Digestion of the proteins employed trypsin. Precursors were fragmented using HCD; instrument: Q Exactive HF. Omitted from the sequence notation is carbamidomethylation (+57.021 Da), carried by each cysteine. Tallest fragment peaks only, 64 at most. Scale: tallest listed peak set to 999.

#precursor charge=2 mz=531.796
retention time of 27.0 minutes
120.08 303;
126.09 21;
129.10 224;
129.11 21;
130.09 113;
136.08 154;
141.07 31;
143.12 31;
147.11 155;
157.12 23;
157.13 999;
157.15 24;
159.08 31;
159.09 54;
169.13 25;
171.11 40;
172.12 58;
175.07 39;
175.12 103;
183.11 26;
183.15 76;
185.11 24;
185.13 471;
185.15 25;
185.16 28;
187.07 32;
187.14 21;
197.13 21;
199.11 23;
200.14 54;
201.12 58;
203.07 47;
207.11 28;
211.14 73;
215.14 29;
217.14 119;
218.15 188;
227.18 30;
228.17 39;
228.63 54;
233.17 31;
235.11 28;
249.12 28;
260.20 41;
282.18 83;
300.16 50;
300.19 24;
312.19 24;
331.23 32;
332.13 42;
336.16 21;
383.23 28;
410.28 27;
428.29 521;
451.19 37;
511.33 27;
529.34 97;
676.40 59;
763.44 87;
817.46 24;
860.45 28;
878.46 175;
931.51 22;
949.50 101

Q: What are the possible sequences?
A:
1. LADSFTPLAK (0.99)

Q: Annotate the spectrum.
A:
157.13	a2
428.29	y4
185.13	b2
120.08	F immonium
129.10	y1-H2O
218.15	y2
878.46	y8
147.11	y1
130.09	y1-NH3
949.50	y9
529.34	y5
763.44	y7
282.18	internal-PLA
183.15	internal-PL-CO
211.14	internal-PL
676.40	y6
201.12	y2-NH3
200.14	y2-H2O
300.16	b3
203.07	internal-DS
171.11	internal-TP-CO
175.07	internal-DS-CO
451.19	internal-DSFT
331.23	y3
187.07	internal-AD
159.08	internal-AD-CO
860.45	y8-H2O
249.12	internal-FT
207.11	internal-SF-CO
235.11	internal-SF
383.23	internal-TPLA
511.33	y5-H2O
410.28	y4-H2O
312.19	internal-TPL
199.11	internal-TP
336.16	internal-SFT